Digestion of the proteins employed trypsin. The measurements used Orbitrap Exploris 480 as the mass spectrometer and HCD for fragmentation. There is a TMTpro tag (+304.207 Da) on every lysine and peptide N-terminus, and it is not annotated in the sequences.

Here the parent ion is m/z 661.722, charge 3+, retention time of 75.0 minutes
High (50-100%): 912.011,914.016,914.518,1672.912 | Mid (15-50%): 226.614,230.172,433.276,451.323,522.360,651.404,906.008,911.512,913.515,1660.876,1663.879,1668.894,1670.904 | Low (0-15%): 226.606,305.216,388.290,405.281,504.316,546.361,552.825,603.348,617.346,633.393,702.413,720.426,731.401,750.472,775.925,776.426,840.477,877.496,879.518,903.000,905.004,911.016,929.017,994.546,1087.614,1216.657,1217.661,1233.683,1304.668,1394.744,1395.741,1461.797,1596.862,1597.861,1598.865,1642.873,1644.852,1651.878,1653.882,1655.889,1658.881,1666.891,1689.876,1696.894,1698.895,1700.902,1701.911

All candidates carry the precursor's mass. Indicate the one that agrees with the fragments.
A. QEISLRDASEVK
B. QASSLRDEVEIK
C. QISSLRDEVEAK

C

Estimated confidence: 0.99
Annotation: intact tag at 305.216, a1 at 405.281, b1 at 433.276, y1 at 451.323, y2 at 522.360, b2 at 546.361, b7²⁺ at 552.825, b8²⁺ at 617.346, b3 at 633.393, y3 at 651.404, b4-H2O at 702.413, b4 at 720.426, b10²⁺ at 731.401, y4 at 750.472, y5 at 879.518, y6 at 994.546, b7-NH3 at 1087.614, b8-NH3 at 1216.657, b8-NH3 isotope at 1217.661, b8 at 1233.683, b10 at 1461.797